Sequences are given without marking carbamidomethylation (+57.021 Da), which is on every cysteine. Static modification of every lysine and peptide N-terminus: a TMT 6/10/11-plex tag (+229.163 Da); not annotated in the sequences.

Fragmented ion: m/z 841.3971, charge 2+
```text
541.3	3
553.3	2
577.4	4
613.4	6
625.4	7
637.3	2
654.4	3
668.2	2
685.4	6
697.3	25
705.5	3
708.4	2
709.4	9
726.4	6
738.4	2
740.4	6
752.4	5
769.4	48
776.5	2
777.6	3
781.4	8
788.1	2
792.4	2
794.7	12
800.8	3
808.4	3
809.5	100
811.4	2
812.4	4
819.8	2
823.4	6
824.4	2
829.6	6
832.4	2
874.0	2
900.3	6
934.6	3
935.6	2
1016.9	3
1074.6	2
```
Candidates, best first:
1) EGGAAMAAGESM(ox)AQR (confidence 55%)
Measured neutral mass: 1680.780 Da
Peak annotations:
```text
541.3	3 unassigned
553.3	2 unassigned
577.4	4 unassigned
613.4	6 unassigned
625.4	7 unassigned
637.3	2 unassigned
654.4	3 unassigned
668.2	2 unassigned
685.4	6 unassigned
697.3	25 unassigned
705.5	3 unassigned
708.4	2 unassigned
709.4	9 unassigned
726.4	6 unassigned
738.4	2 unassigned
740.4	6 unassigned
752.4	5 unassigned
769.4	48 unassigned
776.5	2 unassigned
777.6	3 unassigned
781.4	8 unassigned
788.1	2 unassigned
792.4	2 unassigned
794.7	12 y7
800.8	3 unassigned
808.4	3 unassigned
809.5	100 unassigned
811.4	2 unassigned
812.4	4 unassigned
819.8	2 unassigned
823.4	6 unassigned
824.4	2 unassigned
829.6	6 unassigned
832.4	2 unassigned
874.0	2 unassigned
900.3	6 unassigned
934.6	3 unassigned
935.6	2 unassigned
1016.9	3 unassigned
1074.6	2 b10
```

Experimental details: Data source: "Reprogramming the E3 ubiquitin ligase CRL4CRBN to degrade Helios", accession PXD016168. Sample from Homo sapiens. Urea lysis, reduction/alkylation, methanol/chloroform precipitation, LysC/trypsin digestion, TMT 11-plex labelling, high-pH reversed-phase fractionation into 24 pooled fractions; nanoLC 190 min gradient on Orbitrap Fusion Lumos. The sample: run type: fraction series; strain: Jurkat; material: cells; health: T-cell acute lymphoblastic leukemia cell line; time: 4 hours; tmt channels: vehicle (DMSO) x3, ALV1 1 µM, ALV2 1 µM; fraction: 18. Protease for the digest: trypsin. The instrument was Orbitrap Fusion Lumos, and the fragmentation method was CID. The fragment scans are low resolution (about ±0.5 m/z).